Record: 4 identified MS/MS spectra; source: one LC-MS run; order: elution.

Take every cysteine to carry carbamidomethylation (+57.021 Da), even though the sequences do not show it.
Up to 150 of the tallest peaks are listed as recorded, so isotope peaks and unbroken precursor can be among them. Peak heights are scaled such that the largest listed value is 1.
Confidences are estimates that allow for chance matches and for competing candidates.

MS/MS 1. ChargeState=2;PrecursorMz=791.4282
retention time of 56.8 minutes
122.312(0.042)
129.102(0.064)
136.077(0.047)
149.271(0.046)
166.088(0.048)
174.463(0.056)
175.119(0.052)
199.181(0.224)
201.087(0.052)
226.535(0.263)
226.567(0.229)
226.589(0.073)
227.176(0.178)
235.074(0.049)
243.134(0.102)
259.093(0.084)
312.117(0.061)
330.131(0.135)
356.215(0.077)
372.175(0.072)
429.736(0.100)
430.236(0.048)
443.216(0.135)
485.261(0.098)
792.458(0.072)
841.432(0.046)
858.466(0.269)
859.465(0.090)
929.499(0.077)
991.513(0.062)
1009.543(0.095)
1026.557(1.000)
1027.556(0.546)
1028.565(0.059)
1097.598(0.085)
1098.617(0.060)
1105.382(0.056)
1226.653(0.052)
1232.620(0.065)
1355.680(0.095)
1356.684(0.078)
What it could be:
1. IIEEAPAPGLSSELR	0.99
Fragment matches: y10 at 1026.557; y10 isotope at 1027.556; y8 at 858.466; a2 at 199.181; b2 at 227.176; internal IEEA at 443.216; internal EEA at 330.131; internal IE at 243.134; y8 2+ at 429.736; b4 at 485.261; y10-NH3 at 1009.543; y13 at 1355.680; y8 isotope at 859.465; y11 at 1097.598; internal EE at 259.093; y13 isotope at 1356.684; y9 at 929.499; b3 at 356.215; internal IEE at 372.175; internal EEA-H2O at 312.117; y10 2nd isotope at 1028.565; y12 at 1226.653; internal EA at 201.087; y1 at 175.119; y8 2+ isotope at 430.236; y8-NH3 at 841.432

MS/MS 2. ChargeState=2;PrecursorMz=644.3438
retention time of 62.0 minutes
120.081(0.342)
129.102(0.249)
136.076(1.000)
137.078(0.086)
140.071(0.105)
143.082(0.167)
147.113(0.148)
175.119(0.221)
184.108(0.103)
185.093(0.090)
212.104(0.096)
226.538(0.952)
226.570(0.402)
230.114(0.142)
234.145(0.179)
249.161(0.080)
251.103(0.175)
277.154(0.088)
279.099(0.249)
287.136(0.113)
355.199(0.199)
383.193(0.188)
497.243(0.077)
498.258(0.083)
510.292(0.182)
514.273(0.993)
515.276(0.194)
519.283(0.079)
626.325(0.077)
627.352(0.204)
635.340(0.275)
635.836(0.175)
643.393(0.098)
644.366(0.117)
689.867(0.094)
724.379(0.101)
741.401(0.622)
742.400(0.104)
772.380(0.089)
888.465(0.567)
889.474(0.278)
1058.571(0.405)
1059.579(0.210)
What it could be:
1. QTGLFNLPGANR	0.99
Fragment matches: y5 at 514.273; y7 at 741.401; y8 at 888.465; y10 at 1058.571; immonium F at 120.081; y8 isotope at 889.474; prec-H2O 2+ at 635.340; y1 at 175.119; y10 isotope at 1059.579; y6 at 627.352; y5 isotope at 515.276; b4-NH3 at 383.193; prec-H2O 2+ isotope at 635.836; b2 at 230.114; b3 at 287.136; y7 isotope at 742.400; y7-NH3 at 724.379; b2-H2O at 212.104; y5-NH3 at 497.243

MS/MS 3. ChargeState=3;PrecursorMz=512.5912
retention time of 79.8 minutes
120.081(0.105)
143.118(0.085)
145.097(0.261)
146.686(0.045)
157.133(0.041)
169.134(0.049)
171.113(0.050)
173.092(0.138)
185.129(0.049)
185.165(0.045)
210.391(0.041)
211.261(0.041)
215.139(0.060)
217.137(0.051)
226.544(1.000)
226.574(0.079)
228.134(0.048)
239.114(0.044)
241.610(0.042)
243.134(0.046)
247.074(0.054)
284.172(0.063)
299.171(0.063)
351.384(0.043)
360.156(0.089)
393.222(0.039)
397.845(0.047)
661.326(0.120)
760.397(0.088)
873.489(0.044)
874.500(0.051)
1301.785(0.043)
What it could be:
1. TALMDMLVFETHK	0.90
Fragment matches: a2 at 145.097; b2 at 173.092; y5 at 661.326; immonium F at 120.081; internal LMD at 360.156; y6 at 760.397; y2 at 284.172; y7 at 873.489

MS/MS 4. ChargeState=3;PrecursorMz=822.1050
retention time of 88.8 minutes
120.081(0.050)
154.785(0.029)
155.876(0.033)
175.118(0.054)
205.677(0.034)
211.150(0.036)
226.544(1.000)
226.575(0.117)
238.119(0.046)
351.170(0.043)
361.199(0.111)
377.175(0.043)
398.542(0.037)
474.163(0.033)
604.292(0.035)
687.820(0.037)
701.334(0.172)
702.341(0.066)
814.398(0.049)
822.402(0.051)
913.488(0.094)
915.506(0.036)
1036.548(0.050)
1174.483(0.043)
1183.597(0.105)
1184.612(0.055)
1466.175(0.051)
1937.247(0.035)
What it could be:
1. STISAGTHPALFPASIVLPGADWR	0.90
Fragment matches: y6 at 701.334; y2 at 361.199; b12 at 1183.597; y8 at 913.488; y6 isotope at 702.341; y1 at 175.118; b11 at 1036.548; immonium F at 120.081; y6 2+ at 351.170; y17-NH3 2+ at 915.506; y5 at 604.292

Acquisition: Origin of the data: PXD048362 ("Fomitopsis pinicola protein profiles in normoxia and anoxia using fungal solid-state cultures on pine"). The material is from Fomitopsis pinicola. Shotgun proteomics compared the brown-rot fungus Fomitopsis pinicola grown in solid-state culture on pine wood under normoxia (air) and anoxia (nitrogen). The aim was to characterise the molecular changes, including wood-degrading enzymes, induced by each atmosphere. Proteolysis: trypsin. MS instrument: Orbitrap Exploris 480.